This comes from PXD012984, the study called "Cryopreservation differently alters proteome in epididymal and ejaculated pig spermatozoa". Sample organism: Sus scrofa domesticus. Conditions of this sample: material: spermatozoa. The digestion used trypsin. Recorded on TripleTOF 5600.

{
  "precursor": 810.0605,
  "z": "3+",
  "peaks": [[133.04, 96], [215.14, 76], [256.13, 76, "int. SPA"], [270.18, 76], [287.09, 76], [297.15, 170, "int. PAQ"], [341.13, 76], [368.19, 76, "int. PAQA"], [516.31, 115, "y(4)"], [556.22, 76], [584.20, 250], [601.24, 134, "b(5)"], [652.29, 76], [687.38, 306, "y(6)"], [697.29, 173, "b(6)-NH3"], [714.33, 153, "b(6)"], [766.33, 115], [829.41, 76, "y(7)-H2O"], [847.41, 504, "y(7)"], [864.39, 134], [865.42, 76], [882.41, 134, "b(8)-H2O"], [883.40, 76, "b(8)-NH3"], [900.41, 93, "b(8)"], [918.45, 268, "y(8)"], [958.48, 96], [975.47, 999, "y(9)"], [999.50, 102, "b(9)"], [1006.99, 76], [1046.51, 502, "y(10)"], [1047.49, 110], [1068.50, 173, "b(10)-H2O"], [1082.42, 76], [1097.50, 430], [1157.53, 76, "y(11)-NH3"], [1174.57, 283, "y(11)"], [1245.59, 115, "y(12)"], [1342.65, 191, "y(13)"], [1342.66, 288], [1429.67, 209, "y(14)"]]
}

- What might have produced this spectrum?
  QDGNWISVVSPAQAGAC(+57.02)GNVLER
Match probability: 99%

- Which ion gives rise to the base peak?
  m/z 975.47 represents y(9), namely the last 9 residues (GACGNVLER), charge 1+.

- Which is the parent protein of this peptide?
  Glycoprotein 2 (GP2, A0A8D1DW76), residues 263 to 285 (not unique: other genes encoding it, 3).

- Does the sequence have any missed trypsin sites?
  Zero.